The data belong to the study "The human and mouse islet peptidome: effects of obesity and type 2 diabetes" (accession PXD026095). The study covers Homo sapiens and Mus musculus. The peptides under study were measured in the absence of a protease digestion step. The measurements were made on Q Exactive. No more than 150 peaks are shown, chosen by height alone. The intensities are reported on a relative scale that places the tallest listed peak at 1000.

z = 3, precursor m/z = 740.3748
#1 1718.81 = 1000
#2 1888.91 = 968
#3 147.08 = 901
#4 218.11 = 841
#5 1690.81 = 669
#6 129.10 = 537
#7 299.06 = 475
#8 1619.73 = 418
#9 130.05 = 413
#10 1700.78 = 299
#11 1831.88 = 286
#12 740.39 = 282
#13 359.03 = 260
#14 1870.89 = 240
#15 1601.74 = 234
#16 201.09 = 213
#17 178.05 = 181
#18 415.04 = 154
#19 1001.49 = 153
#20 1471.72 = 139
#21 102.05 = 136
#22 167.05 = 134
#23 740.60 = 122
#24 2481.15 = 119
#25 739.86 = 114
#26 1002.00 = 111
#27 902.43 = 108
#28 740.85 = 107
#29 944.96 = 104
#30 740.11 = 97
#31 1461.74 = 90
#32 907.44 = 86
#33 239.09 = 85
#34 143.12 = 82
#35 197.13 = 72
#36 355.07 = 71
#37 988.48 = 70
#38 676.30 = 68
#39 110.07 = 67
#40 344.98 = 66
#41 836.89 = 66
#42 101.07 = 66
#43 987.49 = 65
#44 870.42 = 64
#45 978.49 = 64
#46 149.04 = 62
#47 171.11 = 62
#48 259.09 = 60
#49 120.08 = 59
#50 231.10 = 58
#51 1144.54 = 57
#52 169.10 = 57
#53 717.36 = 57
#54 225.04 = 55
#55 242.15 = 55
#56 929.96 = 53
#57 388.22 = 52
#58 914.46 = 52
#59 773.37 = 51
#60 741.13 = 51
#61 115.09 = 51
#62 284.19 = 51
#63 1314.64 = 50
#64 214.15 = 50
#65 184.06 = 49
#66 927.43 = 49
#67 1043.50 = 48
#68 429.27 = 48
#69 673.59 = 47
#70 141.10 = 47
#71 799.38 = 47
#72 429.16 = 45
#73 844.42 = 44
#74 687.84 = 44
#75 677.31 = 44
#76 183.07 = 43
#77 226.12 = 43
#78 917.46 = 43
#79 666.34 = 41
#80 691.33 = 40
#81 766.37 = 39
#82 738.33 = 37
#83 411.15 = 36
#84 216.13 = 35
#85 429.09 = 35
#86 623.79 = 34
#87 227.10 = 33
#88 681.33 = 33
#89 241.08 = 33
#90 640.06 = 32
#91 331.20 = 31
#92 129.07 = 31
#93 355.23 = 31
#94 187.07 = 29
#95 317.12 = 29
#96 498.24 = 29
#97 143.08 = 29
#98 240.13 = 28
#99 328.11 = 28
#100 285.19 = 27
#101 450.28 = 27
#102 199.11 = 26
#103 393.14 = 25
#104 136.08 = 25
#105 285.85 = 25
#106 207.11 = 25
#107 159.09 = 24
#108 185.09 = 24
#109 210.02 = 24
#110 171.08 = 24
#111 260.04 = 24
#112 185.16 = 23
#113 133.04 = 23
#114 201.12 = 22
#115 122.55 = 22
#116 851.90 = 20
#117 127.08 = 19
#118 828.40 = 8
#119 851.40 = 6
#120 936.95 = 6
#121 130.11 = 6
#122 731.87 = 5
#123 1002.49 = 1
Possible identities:
1. EESTKTGNAGSRLAC[Carbamidomethyl]GVIGIAQ (fairly high)
PTMs: carbamidomethylation on C15; Chemical formula: C90H155N29O34S; Neutral mass: 2218.103 Da; Order not shown by the fragments: S3-G16
Peak assignments:
101.07  immonium Q
102.05  a(1)
129.07  y(1)-H2O
130.05  y(1)-NH3
133.04  immonium C(cam)
143.12  int IG-CO
147.08  y(1)
171.11  int IG
201.09  y(2)-NH3
218.11  y(2)
231.10  a(2)
241.08  b(2)-H2O
242.15  int GIA
259.09  b(2)
284.19  int IGI
328.11  b(3)-H2O
331.20  y(3)
355.23  int IGIA
388.22  y(4)
429.16  b(4)-H2O
851.40  b(17)-NH3++
907.44  b(18)-H2O++
944.96  b(19)++
1314.64  b(13)-NH3
1601.74  b(16)-H2O
1619.73  b(16)
1690.81  a(17)
1700.78  b(17)-H2O
1718.81  b(17)
1831.88  b(18)
1870.89  b(19)-H2O
1888.91  b(19)